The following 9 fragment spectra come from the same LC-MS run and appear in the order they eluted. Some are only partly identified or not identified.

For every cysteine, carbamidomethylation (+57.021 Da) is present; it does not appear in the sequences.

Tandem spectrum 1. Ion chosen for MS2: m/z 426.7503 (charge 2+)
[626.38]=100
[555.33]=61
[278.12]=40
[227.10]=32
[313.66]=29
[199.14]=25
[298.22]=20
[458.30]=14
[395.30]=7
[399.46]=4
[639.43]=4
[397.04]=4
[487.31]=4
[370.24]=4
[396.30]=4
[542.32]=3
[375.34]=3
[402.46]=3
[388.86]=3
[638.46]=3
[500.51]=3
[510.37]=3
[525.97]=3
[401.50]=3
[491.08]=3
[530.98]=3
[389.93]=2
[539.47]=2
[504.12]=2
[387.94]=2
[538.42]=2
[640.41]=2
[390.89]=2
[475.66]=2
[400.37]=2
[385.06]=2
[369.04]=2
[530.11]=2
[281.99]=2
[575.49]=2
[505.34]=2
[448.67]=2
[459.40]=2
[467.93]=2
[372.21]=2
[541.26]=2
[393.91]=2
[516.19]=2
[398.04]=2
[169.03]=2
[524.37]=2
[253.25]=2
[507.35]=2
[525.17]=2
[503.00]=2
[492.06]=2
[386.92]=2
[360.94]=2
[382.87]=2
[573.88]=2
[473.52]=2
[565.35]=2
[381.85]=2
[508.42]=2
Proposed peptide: no reliable match
Neutral mass: 851.486 Da

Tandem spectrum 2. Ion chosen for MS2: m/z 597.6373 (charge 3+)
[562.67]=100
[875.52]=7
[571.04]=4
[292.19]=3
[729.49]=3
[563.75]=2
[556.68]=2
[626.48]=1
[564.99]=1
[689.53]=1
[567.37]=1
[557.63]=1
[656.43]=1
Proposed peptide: unassigned
Neutral mass: 1789.890 Da

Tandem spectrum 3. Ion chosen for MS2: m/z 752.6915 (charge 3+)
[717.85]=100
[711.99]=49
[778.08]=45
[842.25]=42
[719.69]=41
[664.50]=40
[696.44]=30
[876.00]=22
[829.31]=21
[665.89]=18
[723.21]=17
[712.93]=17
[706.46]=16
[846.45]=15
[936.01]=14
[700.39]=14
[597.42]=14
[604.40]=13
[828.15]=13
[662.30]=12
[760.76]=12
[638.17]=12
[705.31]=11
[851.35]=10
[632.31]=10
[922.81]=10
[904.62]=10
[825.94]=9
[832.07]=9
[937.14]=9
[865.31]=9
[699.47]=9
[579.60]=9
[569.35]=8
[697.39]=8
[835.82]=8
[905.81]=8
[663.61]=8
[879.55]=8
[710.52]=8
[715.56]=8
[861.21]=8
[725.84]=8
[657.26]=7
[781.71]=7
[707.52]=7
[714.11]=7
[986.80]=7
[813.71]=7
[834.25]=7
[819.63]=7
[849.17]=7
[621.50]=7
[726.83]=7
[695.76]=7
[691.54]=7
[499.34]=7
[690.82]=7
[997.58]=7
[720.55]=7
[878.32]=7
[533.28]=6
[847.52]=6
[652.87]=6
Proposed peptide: no reliable match
Neutral mass: 2255.053 Da

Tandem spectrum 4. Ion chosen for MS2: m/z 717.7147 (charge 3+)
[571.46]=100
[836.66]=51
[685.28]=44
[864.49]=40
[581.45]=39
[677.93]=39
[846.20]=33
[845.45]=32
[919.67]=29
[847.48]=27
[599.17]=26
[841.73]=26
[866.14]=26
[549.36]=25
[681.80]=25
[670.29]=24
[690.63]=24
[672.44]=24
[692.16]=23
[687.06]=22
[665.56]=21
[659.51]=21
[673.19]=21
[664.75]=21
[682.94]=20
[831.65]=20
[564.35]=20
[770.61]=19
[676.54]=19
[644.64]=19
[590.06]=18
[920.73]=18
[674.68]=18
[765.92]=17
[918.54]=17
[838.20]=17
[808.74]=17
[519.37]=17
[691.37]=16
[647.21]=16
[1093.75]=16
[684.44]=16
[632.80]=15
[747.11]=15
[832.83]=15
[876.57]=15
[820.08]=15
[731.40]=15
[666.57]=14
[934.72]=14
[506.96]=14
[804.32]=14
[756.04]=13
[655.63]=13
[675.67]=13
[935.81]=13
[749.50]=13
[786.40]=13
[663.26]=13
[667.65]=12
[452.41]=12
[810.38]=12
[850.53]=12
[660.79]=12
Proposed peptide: no reliable match
Neutral mass: 2150.122 Da

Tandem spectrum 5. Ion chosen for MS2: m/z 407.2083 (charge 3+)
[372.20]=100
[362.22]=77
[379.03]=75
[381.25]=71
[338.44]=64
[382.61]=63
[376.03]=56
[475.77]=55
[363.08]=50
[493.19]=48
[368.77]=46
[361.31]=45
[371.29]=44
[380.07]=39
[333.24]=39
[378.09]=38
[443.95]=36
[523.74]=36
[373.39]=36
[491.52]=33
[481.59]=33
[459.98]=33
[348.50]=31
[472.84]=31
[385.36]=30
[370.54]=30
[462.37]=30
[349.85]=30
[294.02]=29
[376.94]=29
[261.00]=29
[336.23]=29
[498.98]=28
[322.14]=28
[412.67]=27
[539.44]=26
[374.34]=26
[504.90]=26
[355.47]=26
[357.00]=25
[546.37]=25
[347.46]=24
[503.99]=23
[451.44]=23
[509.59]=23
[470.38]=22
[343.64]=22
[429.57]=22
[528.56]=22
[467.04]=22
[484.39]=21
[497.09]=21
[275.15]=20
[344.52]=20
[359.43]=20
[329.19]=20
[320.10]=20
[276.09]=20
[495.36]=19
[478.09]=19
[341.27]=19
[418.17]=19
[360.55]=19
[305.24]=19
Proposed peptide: unidentified
Neutral mass: 1218.603 Da

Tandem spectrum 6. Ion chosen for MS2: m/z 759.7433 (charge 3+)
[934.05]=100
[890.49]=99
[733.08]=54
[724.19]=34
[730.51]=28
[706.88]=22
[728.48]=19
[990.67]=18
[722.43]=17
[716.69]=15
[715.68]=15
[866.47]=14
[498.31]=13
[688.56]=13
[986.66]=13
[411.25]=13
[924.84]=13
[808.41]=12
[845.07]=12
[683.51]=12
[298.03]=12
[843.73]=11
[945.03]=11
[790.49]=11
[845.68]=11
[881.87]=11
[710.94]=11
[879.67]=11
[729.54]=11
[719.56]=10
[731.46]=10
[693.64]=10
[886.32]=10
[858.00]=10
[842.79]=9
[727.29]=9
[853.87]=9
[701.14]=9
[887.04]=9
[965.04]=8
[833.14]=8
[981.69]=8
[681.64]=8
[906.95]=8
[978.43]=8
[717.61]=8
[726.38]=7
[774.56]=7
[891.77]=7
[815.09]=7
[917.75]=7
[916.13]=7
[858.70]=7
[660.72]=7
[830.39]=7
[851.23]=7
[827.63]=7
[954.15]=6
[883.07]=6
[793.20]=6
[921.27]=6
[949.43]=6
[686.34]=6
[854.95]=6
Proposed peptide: unassigned
Neutral mass: 2276.208 Da

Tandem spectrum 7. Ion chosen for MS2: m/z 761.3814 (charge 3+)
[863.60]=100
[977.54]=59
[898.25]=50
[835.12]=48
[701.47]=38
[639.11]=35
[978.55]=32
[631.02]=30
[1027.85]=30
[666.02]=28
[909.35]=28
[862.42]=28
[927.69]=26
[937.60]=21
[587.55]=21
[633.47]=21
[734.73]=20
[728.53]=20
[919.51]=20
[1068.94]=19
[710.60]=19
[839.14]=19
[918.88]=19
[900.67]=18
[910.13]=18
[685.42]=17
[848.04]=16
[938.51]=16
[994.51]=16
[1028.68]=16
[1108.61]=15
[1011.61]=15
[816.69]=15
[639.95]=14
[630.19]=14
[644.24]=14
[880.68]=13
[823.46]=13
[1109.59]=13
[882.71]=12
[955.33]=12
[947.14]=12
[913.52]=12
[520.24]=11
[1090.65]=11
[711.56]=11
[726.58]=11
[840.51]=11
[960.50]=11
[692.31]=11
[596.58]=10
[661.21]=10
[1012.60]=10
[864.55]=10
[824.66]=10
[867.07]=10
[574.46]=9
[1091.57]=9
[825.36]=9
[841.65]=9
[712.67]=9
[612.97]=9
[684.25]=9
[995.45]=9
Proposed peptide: not identified
Neutral mass: 2281.122 Da

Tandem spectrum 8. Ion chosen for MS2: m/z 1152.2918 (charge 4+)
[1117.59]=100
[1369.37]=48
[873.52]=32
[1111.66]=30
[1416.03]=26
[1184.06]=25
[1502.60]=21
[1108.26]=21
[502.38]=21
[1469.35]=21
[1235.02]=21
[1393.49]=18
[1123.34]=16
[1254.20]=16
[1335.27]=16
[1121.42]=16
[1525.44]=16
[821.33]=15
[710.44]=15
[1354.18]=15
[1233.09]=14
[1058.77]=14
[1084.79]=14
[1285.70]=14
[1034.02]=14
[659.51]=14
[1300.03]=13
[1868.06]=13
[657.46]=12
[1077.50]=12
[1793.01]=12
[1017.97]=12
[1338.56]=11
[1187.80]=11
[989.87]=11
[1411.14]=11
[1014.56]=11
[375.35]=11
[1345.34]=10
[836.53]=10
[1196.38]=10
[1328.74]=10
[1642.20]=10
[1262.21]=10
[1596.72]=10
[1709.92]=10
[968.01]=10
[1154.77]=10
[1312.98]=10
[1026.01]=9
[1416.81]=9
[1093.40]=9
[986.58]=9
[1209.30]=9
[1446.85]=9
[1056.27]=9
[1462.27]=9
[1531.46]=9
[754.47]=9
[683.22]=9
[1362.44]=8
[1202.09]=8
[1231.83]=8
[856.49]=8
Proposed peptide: unknown
Neutral mass: 4605.138 Da

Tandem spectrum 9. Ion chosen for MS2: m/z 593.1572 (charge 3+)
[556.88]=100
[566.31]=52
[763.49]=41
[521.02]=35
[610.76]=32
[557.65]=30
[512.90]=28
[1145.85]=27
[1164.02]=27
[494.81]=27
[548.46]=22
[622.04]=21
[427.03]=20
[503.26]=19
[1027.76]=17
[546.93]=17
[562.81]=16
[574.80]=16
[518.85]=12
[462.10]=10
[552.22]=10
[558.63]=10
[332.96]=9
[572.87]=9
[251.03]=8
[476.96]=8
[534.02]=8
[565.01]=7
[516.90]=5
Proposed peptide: none found
Neutral mass: 1776.450 Da

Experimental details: Species listed for the study: Mus musculus and Rattus norvegicus. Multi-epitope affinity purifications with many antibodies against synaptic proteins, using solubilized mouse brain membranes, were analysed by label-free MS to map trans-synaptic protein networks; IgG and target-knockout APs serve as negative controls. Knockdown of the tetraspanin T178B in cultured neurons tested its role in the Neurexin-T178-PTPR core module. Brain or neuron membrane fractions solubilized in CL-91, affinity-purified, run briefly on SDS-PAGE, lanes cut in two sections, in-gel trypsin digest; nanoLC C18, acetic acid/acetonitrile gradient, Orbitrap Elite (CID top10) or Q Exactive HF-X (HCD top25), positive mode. Sample details: material: brain membrane fraction; treatment: affinity purification with anti-RTN4R; method: Orbitrap Elite, CID top10. The protease used was trypsin. Low-resolution MS/MS; allow 0.5 m/z on fragment masses.